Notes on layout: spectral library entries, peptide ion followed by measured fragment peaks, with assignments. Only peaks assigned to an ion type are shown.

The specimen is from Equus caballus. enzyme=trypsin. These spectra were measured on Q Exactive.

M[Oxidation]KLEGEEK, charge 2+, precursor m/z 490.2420
704.348[0.727] <y6>;
591.262[0.560] <y5>;
276.156[0.681] <y2>;
276.138[0.370] <b2>;
258.145[1.000] <y2-H2O>;
212.139[0.719] <b2-CH4SO>;
147.113[0.712] <y1>;
130.087[0.915] <y1-NH3>
Estimated probability: 99%

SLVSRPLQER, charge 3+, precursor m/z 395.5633
1097.646[0.015] <y9>;
984.559[0.161] <y8>;
966.549[0.012] <y8-H2O>;
885.491[0.051] <y7>;
868.464[0.084] <y7-NH3>;
781.430[0.021] <y6-NH3>;
642.357[0.307] <y5>;
625.331[0.028] <y5-NH3>;
624.348[0.011] <y5-H2O>;
545.305[0.027] <y4>;
468.246[0.012] <internal PLQE>;
432.221[0.035] <y3>;
343.209[0.077] <internal VSR>;
339.204[0.020] <internal PLQ>;
304.161[0.016] <y2>;
287.135[0.014] <y2-NH3>;
244.141[0.036] <internal SR>;
211.144[0.017] <internal PL>;
201.124[0.109] <b2>;
187.108[0.029] <internal VS>;
183.149[0.025] <internal PL-CO>;
173.129[1.000] <a2>;
159.113[0.029] <internal VS-CO>;
158.092[0.059] <y1-NH3>;
157.109[0.017] <y1-H2O>
Estimated probability: 99%